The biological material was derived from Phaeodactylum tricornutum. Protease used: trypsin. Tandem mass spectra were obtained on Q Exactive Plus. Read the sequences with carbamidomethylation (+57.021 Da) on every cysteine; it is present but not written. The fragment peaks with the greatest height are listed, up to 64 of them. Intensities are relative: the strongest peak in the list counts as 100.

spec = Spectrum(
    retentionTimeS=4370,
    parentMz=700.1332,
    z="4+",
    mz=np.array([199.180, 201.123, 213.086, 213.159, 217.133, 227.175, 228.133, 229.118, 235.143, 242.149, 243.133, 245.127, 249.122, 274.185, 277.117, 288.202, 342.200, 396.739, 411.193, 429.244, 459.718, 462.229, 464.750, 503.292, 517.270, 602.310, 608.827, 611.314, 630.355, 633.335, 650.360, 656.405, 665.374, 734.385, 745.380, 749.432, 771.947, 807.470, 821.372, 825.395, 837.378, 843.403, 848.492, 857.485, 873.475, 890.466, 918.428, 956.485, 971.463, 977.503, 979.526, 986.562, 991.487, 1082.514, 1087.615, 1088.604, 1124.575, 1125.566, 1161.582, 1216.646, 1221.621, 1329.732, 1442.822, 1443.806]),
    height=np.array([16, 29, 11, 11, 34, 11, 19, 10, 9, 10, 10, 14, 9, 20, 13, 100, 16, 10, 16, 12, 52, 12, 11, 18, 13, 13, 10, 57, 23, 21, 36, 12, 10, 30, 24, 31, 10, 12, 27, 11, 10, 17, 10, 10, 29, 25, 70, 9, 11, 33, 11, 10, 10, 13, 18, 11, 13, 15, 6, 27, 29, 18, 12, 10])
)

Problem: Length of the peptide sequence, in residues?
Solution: It contains 26 residues.

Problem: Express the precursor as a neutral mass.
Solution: Applying (m/z − 1.00728) × 4 yields 2796.504 Da.

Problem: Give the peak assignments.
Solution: 201.123 -> b2, 228.133 -> internal LGG, 288.202 -> y2, 517.270 -> y5, 608.827 -> y11++, 630.355 -> y6, 665.374 -> y12++, 745.380 -> y7, 825.395 -> b8-H2O, 843.403 -> b8, 848.492 -> y16-H2O++, 857.485 -> y16++, 873.475 -> y8, 956.485 -> b9, 986.562 -> y9, 1087.615 -> y10, 1216.646 -> y11, 1329.732 -> y12, 1442.822 -> y13

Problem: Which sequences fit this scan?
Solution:
* ISGSLHM[Oxidation]TIQTAVLIETLKDLGGDIR - near certain